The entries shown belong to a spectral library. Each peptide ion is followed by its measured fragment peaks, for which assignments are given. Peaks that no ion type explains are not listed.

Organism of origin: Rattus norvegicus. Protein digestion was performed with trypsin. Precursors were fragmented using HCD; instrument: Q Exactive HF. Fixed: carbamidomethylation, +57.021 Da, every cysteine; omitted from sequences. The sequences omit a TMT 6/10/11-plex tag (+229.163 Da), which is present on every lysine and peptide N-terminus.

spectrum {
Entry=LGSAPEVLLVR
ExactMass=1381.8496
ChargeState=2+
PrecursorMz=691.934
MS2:
102.0556/0.16 Imm-E
175.1196/0.45 y1
230.1705/1.00 tag ion
315.2606/0.14 a1
343.2541/0.26 b1
558.3461/0.13 b4
599.4305/0.10 y5
784.4468/0.15 b6
883.5041/0.16 b7
996.5897/0.20 b8
1040.6125/0.27 y10
}
Estimated confidence: 99%

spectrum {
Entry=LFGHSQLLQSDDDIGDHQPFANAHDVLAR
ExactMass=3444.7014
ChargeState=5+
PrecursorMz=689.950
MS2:
101.0715/0.16 Imm-Q
110.0718/0.94 Imm-H
175.1192/0.25 y1
216.0985/0.21 SQ internal
230.1708/0.25 tag ion
242.1504/0.16 QL internal
342.7050/0.34 b4^2+
355.7016/0.29 y6^2+
359.2419/0.14 y3
377.2201/0.19 b5-18^2+
386.2207/0.33 b5^2+
438.1735/0.17 GDHQ internal
441.2451/0.54 b6-18^2+
450.2512/1.00 b6^2+
458.3108/0.32 y4
506.7932/0.77 b7^2+
547.3463/0.36 b3
563.3370/0.20 b8^2+
573.3359/0.61 y5
587.6313/0.19 y16^3+
605.8203/0.54 y11^2+
627.3673/0.24 b9^2+
661.3422/0.23 y12-17^2+
684.4044/0.26 b4
710.3974/0.39 y6
771.4390/0.14 b5
824.4071/0.17 y15^2+
843.4206/0.25 b13^2+
966.5202/0.17 y9
1096.9971/0.21 y20^2+
1210.6372/0.48 y11
}
Estimated confidence: 99%